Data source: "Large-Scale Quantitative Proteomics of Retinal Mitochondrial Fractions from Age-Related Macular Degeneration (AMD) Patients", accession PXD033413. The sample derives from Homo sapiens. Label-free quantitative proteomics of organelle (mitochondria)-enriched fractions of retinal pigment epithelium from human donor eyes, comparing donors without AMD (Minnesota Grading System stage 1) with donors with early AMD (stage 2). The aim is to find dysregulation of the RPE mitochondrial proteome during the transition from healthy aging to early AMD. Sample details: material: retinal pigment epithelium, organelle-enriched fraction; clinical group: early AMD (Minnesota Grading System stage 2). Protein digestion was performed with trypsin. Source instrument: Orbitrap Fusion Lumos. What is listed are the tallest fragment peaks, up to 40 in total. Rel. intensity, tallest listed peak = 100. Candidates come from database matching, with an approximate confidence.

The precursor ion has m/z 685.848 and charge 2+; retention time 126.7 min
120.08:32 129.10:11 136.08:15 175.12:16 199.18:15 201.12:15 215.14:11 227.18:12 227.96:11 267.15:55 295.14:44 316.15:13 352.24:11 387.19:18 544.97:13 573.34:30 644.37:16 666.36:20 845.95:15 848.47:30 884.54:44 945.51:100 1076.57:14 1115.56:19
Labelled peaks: 175.12 [y1 +R]; 573.34 [y5]; 644.37 [y6 +A]; 848.47 [y8 +GF]; 945.51 [y9 +P]; 1076.57 [y10 +M]; 295.14 [b2 +FF]; 267.15 [a2]; 215.14 [internal LT]; 120.08 [Imm-F]
Hits: {"FFMPGFAPLTSR": "99%"}
Matched intensity: 60%; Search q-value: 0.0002; Termini: one end was not made by the enzyme; Order not fixed by the main ion series: G5-F6, P8-S11